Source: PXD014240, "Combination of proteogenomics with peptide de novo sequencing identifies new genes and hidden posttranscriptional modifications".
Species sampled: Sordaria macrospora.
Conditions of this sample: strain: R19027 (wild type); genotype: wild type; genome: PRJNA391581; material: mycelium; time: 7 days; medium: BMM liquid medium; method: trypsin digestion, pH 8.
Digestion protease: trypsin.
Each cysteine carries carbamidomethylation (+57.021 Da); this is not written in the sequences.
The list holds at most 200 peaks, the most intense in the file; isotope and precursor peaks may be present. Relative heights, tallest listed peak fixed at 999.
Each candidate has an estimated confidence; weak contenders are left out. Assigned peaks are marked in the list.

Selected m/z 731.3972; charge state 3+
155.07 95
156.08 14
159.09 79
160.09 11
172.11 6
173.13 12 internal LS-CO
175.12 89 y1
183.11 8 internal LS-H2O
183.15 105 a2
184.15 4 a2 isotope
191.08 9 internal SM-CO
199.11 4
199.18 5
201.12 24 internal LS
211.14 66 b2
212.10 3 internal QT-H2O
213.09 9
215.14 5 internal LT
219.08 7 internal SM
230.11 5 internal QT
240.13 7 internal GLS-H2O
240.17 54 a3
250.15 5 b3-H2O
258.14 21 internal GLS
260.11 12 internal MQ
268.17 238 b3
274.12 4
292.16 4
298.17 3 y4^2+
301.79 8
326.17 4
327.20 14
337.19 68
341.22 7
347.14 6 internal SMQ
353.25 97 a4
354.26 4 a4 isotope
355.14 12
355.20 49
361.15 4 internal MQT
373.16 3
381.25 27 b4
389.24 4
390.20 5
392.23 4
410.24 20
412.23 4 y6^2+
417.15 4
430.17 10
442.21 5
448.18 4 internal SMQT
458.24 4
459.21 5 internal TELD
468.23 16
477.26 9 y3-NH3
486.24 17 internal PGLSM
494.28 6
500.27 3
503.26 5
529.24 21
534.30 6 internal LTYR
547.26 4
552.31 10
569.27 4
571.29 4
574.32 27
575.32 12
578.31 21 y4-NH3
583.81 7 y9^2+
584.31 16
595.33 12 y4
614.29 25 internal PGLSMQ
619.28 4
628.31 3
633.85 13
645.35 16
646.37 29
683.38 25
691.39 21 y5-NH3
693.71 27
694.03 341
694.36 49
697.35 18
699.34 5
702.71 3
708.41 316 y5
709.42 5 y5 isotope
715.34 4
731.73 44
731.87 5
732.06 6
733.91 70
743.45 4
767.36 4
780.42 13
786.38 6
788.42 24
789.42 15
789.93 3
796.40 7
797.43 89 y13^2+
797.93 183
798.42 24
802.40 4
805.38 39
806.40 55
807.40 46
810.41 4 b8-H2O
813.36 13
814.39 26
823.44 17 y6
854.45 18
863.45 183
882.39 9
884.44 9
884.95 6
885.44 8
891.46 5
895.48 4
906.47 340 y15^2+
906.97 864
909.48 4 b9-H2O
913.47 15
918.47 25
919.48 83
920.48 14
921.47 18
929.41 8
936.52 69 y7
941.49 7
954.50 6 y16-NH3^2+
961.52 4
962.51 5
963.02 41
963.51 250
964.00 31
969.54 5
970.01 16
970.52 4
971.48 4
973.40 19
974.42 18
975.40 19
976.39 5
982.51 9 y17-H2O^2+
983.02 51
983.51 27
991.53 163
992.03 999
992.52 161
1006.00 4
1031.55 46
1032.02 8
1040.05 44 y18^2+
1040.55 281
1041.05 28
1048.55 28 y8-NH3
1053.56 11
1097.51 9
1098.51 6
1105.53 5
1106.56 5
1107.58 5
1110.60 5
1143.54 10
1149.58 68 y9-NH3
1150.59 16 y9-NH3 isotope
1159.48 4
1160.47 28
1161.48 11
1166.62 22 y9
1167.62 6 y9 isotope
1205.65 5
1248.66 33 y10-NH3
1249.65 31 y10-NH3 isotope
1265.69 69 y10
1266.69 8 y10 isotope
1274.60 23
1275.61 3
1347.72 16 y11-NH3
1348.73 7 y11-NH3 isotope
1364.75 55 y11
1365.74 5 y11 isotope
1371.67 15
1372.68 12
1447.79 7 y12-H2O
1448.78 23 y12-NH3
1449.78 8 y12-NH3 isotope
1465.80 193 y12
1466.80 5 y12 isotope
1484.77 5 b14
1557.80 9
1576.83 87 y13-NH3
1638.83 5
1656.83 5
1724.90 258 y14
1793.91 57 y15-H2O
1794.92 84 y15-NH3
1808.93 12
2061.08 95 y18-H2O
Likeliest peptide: LPGLSMQTVVTELDLTYRR, 99%
Mods: none
Molecular formula: C96H162N26O30S
Calculated monoisotopic mass: 2191.1671 Da
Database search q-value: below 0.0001
Protein match: Glucose-6-phosphate 1-dehydrogenase (SMACR_04606, A0A8S8ZYY3)
Organism: Sordaria macrospora
Measured neutral mass: 2191.170 Da
Order not fixed by the main ion series: T11-E12, T16-R18